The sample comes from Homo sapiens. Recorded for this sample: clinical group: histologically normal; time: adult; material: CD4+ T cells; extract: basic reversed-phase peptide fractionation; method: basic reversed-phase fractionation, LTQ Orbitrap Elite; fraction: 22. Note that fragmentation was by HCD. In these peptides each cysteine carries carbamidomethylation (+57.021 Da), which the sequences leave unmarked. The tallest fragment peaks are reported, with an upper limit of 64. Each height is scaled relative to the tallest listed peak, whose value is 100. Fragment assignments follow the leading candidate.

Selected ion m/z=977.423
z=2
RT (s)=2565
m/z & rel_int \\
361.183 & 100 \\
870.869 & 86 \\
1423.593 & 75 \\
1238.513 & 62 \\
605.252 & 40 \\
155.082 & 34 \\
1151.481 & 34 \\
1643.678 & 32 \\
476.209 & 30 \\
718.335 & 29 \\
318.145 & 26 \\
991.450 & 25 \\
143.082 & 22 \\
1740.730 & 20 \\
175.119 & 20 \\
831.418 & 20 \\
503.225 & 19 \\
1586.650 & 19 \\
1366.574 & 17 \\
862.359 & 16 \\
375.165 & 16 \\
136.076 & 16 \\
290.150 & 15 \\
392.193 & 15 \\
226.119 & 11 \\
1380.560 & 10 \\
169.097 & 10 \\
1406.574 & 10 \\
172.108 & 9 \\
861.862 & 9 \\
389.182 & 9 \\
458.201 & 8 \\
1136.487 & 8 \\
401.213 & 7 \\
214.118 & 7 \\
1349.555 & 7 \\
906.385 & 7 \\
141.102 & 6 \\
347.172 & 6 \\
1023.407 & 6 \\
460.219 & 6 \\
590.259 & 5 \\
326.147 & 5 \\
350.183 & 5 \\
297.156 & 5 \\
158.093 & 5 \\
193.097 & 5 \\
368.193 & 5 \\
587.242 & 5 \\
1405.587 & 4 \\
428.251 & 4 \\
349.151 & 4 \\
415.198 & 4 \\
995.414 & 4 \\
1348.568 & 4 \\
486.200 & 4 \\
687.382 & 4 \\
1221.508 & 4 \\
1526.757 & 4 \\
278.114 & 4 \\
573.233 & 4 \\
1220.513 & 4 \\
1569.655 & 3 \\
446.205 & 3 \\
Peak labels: 136.076 = imm Y, 141.102 = int AP-CO, 143.082 = b(2), 155.082 = int PG, 158.093 = y(1)-NH3, 169.097 = int AP, 175.119 = y(1), 214.118 = b(3), 226.119 = int APG, 278.114 = int GYG, 297.156 = int AAPG, 318.145 = int PGY, 349.151 = int YGQ, 350.183 = b(5)-H2O, 361.183 = y(3), 368.193 = b(5), 375.165 = int PGYG, 389.182 = int APGY, 458.201 = y(4)-H2O, 476.209 = y(4), 503.225 = int PGYGQ, 587.242 = y(5)-H2O, 590.259 = int PGYGQS, 605.252 = y(5), 718.335 = y(6), 831.418 = y(7), 861.862 = y(15)-H2O++, 862.359 = y(15)-NH3++, 870.869 = y(15)++, 906.385 = y(16)++, 991.450 = y(8), 1151.481 = y(9), 1220.513 = y(10)-H2O, 1221.508 = y(10)-H2O isotope, 1238.513 = y(10), 1348.568 = y(11)-H2O, 1349.555 = y(11)-NH3, 1366.574 = y(11), 1405.587 = y(12)-H2O, 1406.574 = y(12)-NH3, 1423.593 = y(12), 1586.650 = y(13), 1643.678 = y(14), 1740.730 = y(15)
Match: AAAPGYGQSCCLIEDGER - confident, 99%
Chemical formula: C79H124N24O30S2
Explained intensity: 88%
Backbone bonds with an ion: 15 of 17
Protein match: Histone deacetylase complex subunit SAP30L (SAP30L, Q9HAJ7)
Position in protein: 20-37
Organism: Homo sapiens